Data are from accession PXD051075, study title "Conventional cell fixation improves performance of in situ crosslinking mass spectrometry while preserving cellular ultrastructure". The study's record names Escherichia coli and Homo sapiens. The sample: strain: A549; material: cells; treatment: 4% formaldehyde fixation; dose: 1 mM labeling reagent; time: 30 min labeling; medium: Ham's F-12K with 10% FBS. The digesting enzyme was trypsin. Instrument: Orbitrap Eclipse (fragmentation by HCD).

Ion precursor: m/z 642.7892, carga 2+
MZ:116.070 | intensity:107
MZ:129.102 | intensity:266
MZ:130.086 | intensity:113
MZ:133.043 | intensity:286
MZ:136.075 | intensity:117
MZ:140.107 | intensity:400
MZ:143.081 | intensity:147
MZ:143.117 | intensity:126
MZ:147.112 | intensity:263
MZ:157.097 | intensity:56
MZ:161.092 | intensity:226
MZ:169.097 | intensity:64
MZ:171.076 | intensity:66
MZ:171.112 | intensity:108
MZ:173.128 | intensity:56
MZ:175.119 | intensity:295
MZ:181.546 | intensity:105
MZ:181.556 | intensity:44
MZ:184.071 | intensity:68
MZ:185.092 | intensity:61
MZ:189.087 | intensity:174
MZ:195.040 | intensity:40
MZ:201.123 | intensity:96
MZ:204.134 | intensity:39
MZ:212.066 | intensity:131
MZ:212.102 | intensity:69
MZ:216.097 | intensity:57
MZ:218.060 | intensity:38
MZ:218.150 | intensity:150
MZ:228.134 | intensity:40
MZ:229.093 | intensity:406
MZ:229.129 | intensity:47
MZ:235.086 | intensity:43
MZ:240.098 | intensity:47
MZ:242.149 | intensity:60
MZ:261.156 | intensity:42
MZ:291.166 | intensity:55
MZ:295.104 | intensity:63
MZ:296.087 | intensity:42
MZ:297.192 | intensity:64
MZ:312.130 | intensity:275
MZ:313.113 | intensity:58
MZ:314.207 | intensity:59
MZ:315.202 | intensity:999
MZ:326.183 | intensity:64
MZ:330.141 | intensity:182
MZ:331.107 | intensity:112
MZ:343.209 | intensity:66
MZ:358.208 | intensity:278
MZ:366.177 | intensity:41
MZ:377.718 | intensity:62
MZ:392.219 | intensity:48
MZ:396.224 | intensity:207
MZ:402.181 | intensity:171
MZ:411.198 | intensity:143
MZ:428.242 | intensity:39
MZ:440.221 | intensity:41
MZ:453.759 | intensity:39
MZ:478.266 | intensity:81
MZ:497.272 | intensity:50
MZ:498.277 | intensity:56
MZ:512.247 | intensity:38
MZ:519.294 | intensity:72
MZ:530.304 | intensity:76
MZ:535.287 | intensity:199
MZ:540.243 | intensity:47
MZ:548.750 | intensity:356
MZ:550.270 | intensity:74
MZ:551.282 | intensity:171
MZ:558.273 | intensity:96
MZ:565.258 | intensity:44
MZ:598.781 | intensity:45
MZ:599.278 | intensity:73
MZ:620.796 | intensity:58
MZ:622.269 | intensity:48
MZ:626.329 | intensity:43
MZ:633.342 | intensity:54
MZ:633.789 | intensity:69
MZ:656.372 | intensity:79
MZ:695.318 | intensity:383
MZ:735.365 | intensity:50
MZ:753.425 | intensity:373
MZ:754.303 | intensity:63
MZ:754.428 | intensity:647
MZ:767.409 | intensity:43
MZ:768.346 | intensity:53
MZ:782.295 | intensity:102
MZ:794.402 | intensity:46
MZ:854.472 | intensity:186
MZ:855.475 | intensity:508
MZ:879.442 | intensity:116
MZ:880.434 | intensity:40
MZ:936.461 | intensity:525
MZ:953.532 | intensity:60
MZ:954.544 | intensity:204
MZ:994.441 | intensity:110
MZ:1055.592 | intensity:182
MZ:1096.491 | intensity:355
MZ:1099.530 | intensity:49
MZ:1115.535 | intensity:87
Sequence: STC[+57.0215]GK[+56.0262]C[+57.0215]GYPAK
Match confidence: high
Calculated mass: 1283.5638 Da; Intensity explained: 39%; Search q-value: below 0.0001; Protein: Large ribosomal subunit protein eL37 (RPL37, P61927); Residues: 32-42; Taxon: Homo sapiens; Measured neutral mass: 1283.564 Da; Order not shown by the fragments: none
Interpreted peaks:
129.10	y1-18
130.09	y1-17
133.04	C(cam) immonium
136.08	Y immonium
147.11	y1
161.09	a2
171.08	b2-18
189.09	b2
201.12	y2-17
218.15	y2
297.19	y3-18
315.20	y3
331.11	b3-18
402.18	int C[+57.0215]GK[+56.0262]
440.22	y7^2
478.27	y4
535.29	y5
548.75	y9^2
599.28	y10^2
633.79	prec-18^2
695.32	y6
879.44	y7
936.46	y8
1096.49	y9